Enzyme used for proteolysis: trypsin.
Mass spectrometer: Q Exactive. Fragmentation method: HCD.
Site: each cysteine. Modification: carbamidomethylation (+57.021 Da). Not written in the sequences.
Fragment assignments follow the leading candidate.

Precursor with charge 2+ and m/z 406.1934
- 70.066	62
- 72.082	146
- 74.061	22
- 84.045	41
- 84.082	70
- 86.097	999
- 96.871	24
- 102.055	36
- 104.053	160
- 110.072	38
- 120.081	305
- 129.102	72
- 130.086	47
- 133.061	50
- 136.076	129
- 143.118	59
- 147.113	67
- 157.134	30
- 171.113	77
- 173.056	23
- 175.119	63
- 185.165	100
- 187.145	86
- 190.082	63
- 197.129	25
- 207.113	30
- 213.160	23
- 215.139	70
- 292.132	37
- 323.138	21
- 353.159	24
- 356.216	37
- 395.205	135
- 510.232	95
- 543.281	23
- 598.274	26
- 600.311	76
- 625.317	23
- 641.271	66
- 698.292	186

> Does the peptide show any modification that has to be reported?
None to report.

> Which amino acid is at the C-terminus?
Arginine, i.e. R.

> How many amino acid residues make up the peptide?
Its length is 7 residues.

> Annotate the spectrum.
y1+ +R (175.12) | y3+ +YG (395.21) | y5+ +DM (641.27) | y6+ +G (698.29) | b2+ +LG (171.11) | a2+ (143.12) | int GD (173.06) | immonium L/I (86.10) | immonium M (104.05) | immonium Y (136.08)

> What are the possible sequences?
LGDMYGR [fairly high]